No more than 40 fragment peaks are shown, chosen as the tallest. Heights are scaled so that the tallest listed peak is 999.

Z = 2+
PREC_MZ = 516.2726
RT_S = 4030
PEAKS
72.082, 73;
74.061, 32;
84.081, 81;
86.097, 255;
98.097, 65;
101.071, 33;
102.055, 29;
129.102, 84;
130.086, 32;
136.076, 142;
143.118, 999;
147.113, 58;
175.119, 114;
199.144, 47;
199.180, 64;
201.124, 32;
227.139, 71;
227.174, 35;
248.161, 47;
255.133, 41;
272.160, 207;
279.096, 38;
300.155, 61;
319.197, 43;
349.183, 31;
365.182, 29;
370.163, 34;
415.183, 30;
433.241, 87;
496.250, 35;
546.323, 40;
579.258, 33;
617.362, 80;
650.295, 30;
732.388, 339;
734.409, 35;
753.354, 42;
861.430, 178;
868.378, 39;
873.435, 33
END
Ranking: {"[Carbamidomethyl]-LEDAINATK": "fair, 70%", "[Carbamidomethyl]-IEDALNATK": "speculative, 15%"}
The sequence fits with Ile and with Leu.
Measured neutral mass: 1030.531 Da
Interpreted peaks for the leading candidate: 74.061 [imm(T)]; 84.081 [imm(K-NH3)]; 86.097 [imm(L/I)]; 102.055 [imm(E)]; 129.102 [y1-H2O]; 130.086 [y1-NH3]; 143.118 [a1]; 147.113 [y1]; 248.161 [y2]; 272.160 [a2]; 300.155 [b2]; 319.197 [y3]; 415.183 [b3]; 433.241 [y4]; 546.323 [y5]; 617.362 [y6]; 732.388 [y7]; 861.430 [y8]

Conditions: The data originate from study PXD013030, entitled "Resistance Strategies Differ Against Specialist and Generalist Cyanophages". Proteolysis: trypsin. Data were collected with HCD fragmentation on Q Exactive.